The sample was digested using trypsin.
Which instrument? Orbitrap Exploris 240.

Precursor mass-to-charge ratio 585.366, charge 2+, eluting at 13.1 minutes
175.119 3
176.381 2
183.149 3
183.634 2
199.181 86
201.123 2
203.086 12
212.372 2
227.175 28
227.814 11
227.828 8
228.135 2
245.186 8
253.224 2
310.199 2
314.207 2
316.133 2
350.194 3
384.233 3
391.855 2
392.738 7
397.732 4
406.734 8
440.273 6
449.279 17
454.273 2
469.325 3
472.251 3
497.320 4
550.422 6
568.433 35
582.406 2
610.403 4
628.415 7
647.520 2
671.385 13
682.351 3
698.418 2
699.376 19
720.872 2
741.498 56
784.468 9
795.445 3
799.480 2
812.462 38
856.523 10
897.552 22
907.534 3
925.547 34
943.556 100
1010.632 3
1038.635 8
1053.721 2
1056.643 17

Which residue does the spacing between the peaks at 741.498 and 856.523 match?
The peaks are 115.025 apart, matching aspartate (D) with residue mass 115.027.

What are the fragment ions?
a(2) (199.181), internal LS (201.123), b(2) (227.175), internal NI (228.135), y(2) (245.186), b(3) (314.207), internal IRN (384.233), b(7)-H2O²⁺ (397.732), b(7)²⁺ (406.734), b(8)-H2O²⁺ (454.273), internal SDIR (472.251), internal IRNI (497.320), y(5) (628.415), b(6) (698.418), y(6) (741.498), a(7) (784.468), b(7) (812.462), y(7) (856.523), a(8) (897.552), b(8)-H2O (907.534), b(8) (925.547), y(8) (943.556), a(9) (1010.632), b(9) (1038.635), y(9) (1056.643)

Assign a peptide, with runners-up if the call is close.
* LLSDIRNILL (99%)

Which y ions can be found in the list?
y2, y5, y6, y7, y8 and y9.

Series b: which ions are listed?
b2, b3, b6, b7, b8 and b9.